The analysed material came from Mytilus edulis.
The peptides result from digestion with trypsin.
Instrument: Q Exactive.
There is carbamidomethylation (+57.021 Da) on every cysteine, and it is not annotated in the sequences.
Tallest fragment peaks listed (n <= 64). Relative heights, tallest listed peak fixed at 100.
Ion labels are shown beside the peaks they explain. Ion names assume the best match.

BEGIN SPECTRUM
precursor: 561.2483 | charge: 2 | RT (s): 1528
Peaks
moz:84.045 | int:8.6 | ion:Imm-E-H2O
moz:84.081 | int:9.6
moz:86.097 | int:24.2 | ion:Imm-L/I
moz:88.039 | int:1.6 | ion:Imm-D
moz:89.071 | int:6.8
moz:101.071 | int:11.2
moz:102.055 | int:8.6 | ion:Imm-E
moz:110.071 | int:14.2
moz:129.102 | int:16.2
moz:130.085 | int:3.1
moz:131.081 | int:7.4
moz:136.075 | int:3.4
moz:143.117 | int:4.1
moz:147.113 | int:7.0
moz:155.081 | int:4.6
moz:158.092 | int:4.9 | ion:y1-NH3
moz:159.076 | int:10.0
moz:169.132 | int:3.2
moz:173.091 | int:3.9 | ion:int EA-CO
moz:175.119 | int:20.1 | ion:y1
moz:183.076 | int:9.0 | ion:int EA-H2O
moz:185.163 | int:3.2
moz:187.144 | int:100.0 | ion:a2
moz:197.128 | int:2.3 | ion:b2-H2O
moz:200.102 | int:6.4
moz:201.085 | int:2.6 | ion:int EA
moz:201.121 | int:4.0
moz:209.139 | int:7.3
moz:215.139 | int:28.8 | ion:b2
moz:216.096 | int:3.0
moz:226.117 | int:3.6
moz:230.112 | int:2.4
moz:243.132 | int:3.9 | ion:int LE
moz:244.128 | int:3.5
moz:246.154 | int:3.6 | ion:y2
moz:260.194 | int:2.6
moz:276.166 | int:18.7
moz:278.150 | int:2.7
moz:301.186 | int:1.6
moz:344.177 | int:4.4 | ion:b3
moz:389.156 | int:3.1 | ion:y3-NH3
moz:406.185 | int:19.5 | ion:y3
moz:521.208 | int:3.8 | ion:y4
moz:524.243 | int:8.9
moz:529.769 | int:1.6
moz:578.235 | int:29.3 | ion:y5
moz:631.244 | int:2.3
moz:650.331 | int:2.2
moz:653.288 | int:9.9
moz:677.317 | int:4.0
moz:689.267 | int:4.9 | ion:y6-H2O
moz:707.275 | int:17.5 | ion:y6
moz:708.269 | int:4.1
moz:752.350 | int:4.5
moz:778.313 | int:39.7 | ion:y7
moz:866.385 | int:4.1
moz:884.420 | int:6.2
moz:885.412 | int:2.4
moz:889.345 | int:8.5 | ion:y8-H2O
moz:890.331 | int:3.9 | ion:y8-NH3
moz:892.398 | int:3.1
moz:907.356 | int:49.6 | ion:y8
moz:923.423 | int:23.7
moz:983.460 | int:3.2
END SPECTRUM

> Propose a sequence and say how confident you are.
TLEAEGDCAR (confidence 99%)